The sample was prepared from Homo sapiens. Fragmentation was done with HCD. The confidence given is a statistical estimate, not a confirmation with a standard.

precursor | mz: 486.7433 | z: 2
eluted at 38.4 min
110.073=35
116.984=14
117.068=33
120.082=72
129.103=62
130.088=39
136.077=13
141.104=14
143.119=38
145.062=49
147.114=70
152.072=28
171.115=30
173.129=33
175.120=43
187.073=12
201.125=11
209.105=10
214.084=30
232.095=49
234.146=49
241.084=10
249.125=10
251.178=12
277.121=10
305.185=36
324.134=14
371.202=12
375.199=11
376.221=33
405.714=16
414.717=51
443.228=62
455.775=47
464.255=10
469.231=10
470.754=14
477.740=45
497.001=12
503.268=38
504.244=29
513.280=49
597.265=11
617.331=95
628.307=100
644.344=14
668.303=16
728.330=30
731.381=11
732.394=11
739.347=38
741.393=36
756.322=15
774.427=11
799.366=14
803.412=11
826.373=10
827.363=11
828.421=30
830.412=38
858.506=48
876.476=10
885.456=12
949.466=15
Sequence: SGSLN[Deamidated]HAASK, probability 99%
Molecular formula: C39H65N13O16
Precursor error: +5.0 ppm
Share of listed intensity explained: 56%
Neutral mass: 971.472 Da
Residues the ladder does not order: none
Fragment assignments:
| m/z | ion |
|---|---|
| 147.114 | y1 |
| 234.146 | y2 |
| 305.185 | y3 |
| 376.221 | y4 |
| 513.280 | y5 |
| 628.307 | y6 |
| 741.393 | y7 |
| 371.202 | y7++ |
| 828.421 | y8 |
| 414.717 | y8++ |
| 885.456 | y9 |
| 443.228 | y9++ |
| 145.062 | b2 |
| 232.095 | b3 |
| 597.265 | b6 |
| 668.303 | b7 |
| 739.347 | b8 |
| 826.373 | b9 |
| 129.103 | y1-H2O |
| 130.088 | y1-NH3 |
| 405.714 | y8-H2O++ |
| 214.084 | b3-H2O |
| 117.068 | a2 |
| 477.740 | precursor-H2O++ |
| 173.129 | internal-SL-CO |
| 201.125 | internal-SL |
| 209.105 | internal-HA |
| 324.134 | internal-N[Deamidated]HA |
| 110.073 | Imm-H |